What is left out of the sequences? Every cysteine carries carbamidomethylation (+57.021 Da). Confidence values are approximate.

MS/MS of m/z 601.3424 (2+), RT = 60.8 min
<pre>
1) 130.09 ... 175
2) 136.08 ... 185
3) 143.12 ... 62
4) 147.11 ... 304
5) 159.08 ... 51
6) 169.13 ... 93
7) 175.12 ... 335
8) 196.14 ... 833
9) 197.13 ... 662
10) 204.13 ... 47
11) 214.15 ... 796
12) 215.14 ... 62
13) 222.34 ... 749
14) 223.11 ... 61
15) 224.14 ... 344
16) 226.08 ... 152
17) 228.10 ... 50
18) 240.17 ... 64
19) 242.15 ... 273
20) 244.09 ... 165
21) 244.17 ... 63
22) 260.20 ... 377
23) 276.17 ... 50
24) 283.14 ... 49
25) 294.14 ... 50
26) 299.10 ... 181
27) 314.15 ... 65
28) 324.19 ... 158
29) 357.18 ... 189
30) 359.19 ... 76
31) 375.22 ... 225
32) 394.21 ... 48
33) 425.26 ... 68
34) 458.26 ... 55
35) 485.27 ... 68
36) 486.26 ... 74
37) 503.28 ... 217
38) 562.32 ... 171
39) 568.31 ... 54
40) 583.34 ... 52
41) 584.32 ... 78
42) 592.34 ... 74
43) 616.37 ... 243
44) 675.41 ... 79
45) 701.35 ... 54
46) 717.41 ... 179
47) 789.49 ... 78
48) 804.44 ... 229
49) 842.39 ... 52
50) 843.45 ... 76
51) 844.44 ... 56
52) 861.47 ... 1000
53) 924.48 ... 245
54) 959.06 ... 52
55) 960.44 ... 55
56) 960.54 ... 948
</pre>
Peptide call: QIVGSTLQDLK
Certainty: near certain
PTMs: none; Mass error: -1.0 ppm; Matched intensity: 65%; Bonds covered: 9 of 10; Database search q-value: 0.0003; From protein: 1-(5-phosphoribosyl)-5-[(5-phosphoribosylamino)methylideneamino] imidazole-4-carboxamide isomerase HISN3, chloroplastic (KK1_003640, A0A151SRK4); Species: Cajanus cajan; Stretches of unproven order: Q1-I2
Matched peaks:
y1-17	130.09
y1	147.11
TL-18 internal	197.13
a2	214.15
TL internal	215.14
b2-18	224.14
b2	242.15
QD internal	244.09
y2	260.20
b3-17	324.19
LQD internal	357.18
GSTL internal	359.19
y3	375.22
y7-17^2+	394.21
b5	485.27
y4-17	486.26
y4	503.28
b6-18	568.31
precursor-18^2+	592.34
y5	616.37
y6	717.41
y7	804.44
y8-18	843.45
y8-17	844.44
y8	861.47
b9-18	924.48
y9	960.54

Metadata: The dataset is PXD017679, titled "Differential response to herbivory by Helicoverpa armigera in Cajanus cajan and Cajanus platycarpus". Sample origin: Cajanus cajan. Sample conditions: material: leaf. Proteolytic enzyme: trypsin. Which instrument? Q Exactive HF.